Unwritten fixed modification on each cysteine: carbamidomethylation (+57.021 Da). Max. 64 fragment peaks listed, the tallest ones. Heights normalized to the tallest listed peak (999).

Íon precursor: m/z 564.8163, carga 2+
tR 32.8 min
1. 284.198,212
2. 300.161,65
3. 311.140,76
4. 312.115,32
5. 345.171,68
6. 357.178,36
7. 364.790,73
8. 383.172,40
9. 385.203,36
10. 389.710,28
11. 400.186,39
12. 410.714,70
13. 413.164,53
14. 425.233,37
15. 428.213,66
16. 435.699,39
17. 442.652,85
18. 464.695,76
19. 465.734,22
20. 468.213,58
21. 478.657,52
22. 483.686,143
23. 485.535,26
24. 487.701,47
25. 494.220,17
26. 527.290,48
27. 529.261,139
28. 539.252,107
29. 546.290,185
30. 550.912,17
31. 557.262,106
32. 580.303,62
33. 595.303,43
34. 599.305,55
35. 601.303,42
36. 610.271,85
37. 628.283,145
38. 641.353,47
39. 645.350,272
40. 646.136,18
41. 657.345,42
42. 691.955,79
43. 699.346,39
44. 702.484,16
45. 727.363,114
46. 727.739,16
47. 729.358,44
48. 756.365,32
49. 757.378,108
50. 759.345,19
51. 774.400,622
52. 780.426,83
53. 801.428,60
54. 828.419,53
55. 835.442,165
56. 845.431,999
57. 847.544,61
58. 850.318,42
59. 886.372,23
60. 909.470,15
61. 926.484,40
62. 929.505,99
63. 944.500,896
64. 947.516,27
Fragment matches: 284.198 [b3], 357.178 [internal EVQ], 428.213 [internal AEVQ], 529.261 [y5-NH3], 546.290 [y5], 645.350 [y6], 757.378 [y7-NH3], 774.400 [y7], 828.419 [y8-NH3], 845.431 [y8], 926.484 [y9-H2O], 944.500 [y9]
Top hit: AIVAEVQEAAK 0.99
Modifications: none
Formula: C49H85N13O17
Explained intensity: 55%
Bonds covered: 5 of 10
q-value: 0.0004
Order taken from the database: A1-I2, Q7-K11

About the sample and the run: Enzyme used for proteolysis: trypsin. Acquisition instrument: timsTOF Pro.